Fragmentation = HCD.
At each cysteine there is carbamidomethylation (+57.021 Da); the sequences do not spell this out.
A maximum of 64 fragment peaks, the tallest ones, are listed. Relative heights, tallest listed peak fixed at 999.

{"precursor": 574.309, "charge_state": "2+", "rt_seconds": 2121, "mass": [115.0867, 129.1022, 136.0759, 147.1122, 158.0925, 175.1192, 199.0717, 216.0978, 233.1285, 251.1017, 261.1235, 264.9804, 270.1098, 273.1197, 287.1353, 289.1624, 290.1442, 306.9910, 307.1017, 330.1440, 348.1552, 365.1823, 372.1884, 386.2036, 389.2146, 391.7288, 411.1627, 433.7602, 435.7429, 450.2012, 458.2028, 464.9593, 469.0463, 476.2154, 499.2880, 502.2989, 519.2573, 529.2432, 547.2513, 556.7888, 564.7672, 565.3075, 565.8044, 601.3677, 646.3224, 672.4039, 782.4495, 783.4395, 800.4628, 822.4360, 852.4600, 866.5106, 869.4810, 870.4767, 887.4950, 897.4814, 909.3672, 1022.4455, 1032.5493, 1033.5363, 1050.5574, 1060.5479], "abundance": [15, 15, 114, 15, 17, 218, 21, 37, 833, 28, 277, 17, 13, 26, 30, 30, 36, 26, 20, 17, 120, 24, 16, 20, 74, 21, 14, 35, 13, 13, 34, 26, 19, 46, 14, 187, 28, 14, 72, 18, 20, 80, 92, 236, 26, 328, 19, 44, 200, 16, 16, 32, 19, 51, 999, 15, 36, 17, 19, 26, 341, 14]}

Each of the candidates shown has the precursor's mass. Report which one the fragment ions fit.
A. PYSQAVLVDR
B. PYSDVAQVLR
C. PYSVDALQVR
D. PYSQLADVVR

PYSQAVLVDR, labeled A. Matched b and y fragment ions: 14 for A, 6 for B, 6 for C and 8 for D.

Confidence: firm
Peaks accounted for:
136.0759 → imm. Y
158.0925 → y1-NH3
175.1192 → y1
216.0978 → int SQ
233.1285 → a2
251.1017 → int YS
261.1235 → b2
273.1197 → y2-NH3
287.1353 → int SQA
290.1442 → y2
330.1440 → b3-H2O
348.1552 → b3
372.1884 → y3-NH3
386.2036 → int SQAV
389.2146 → y3
391.7288 → y7-H2O^2
450.2012 → int YSQA
458.2028 → b4-H2O
476.2154 → b4
502.2989 → y4
519.2573 → a5
529.2432 → b5-H2O
547.2513 → b5
565.3075 → precursor-H2O^2
565.8044 → precursor-H2O^2 iso1
601.3677 → y5
646.3224 → b6
672.4039 → y6
782.4495 → y7-H2O
783.4395 → y7-NH3
800.4628 → y7
869.4810 → y8-H2O
870.4767 → y8-NH3
887.4950 → y8
1032.5493 → y9-H2O
1033.5363 → y9-NH3
1050.5574 → y9